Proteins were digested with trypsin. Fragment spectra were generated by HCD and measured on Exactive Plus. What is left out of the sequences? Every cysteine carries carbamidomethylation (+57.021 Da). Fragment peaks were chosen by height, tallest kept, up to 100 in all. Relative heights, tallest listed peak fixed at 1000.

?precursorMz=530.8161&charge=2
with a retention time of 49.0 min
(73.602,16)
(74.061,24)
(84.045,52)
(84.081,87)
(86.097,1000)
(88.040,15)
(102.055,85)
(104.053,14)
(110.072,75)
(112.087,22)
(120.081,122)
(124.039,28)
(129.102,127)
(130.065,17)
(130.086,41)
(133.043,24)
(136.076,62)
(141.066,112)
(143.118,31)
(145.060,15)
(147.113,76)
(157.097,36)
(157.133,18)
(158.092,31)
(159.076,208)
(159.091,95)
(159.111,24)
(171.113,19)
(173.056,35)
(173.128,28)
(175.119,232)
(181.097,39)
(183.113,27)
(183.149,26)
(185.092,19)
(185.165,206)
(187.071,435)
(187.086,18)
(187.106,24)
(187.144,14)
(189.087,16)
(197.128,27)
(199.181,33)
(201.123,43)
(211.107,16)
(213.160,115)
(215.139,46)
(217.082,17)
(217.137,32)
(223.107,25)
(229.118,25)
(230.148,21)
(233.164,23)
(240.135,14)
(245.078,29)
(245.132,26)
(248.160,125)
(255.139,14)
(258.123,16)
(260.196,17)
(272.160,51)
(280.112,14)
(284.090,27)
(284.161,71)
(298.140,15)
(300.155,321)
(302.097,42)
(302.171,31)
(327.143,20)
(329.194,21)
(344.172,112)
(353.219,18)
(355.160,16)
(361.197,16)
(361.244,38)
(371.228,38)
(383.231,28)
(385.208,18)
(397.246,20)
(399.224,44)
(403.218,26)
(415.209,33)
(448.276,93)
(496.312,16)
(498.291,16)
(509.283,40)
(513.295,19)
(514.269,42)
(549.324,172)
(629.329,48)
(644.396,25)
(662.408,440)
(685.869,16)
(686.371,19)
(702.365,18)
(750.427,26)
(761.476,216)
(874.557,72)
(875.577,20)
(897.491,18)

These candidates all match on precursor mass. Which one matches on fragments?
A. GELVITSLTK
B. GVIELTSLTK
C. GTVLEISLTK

The answer is A. Counting the matched b and y ions gives 11 for A, 8 for B and 6 for C.

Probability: 99%
What each peak is: 86.097 (L/I immonium), 662.408 (y6), 187.071 (b2), 300.155 (b3), 761.476 (y7), 159.076 (a2), 185.165 (int. LV-CO), 549.324 (y5), 129.102 (y1-H2O), 248.160 (y2), 213.160 (int. LV), 448.276 (y4), 84.081 (K-NH3 immonium), 102.055 (E immonium), 147.113 (y1), 874.557 (y8), 284.161 (int. ITS-H2O), 84.045 (E-H2O immonium), 272.160 (a3), 215.139 (int. IT), 399.224 (b4), 201.123 (int. SL), 130.086 (y1-NH3), 361.244 (y3), 371.228 (a4), 302.171 (int. ITS), 173.128 (int. SL-CO), 183.113 (int. SL-H2O), 197.128 (int. IT-H2O), 403.218 (int. TSLT), 644.396 (y6-H2O), 74.061 (T immonium), 230.148 (y2-H2O), 189.087 (int. TS), 187.144 (int. IT-CO)